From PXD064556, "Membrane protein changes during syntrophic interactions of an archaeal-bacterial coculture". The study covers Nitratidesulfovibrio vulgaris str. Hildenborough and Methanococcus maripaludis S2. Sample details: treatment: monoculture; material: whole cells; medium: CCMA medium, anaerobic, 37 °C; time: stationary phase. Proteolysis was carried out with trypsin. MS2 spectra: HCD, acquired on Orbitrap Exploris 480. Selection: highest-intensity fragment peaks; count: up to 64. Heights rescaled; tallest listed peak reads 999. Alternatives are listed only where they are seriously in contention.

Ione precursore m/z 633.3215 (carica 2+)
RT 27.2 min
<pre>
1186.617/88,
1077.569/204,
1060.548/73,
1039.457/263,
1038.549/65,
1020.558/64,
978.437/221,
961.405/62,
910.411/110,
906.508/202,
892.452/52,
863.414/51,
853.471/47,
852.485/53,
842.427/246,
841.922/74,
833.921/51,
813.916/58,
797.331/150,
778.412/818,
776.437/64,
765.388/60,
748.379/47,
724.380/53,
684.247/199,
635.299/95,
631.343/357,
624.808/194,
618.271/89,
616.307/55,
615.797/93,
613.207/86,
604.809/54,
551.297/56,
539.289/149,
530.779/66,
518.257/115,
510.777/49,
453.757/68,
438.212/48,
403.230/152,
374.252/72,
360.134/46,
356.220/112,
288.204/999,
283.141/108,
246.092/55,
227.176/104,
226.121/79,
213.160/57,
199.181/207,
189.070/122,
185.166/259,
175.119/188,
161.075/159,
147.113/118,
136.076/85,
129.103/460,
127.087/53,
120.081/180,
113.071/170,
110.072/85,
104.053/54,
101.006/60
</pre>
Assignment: GMGNKFLDDLR, confident, 99%
Mods: none
Elemental formula: C54H88N16O17S
Monoisotopic mass: 1264.6234 Da
Precursor mass error: +4.0 ppm
Share of listed intensity explained: 55%
Source protein: GTP1/OBG family:ATP/GTP-binding site motif A (P-loop):TGS domain (MMP1122, Q6LY69)
Species: Methanococcus maripaludis
Neutral mass: 1264.628 Da
Order not shown by the fragments: none
Peaks accounted for:
imm(M)	104.05
imm(F)	120.08
a2	161.08
y1	175.12
b2	189.07
b3	246.09
y2	288.20
b4	360.13
y3	403.23
y7²⁺	453.76
y8²⁺	510.78
y4	518.26
y9-NH3²⁺	530.78
y9²⁺	539.29
y10²⁺	604.81
b6-NH3	618.27
precursor-NH3²⁺	624.81
y5	631.34
b6	635.30
b7	748.38
y6	778.41
b8	863.41
y7	906.51
b9-NH3	961.41
b9	978.44
y8	1020.56
y9-NH3	1060.55
y9	1077.57